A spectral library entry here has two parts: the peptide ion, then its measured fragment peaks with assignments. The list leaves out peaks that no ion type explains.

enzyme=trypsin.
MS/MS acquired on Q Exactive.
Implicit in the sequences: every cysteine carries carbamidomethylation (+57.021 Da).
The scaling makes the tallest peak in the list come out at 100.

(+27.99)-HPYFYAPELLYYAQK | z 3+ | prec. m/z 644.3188
-----
[136.076, 55] <Y immonium>
[147.112, 10] <y1>
[166.061, 9] <b1>
[340.186, 11] <int. PEL>
[398.181, 12] <a3>
[426.176, 20] <b3>
[509.275, 36] <y4>
[562.801, 36] <y9^2+>
[573.253, 77] <b4>
[672.332, 52] <y5>
[708.316, 15] <a5>
[736.309, 63] <b5>
[785.415, 53] <y6>
[807.349, 100] <b6>
[898.512, 50] <y7>
[1027.564, 17] <y8>
[1033.447, 49] <b8>
[1124.610, 15] <y9>
-----
P(correct): 0.90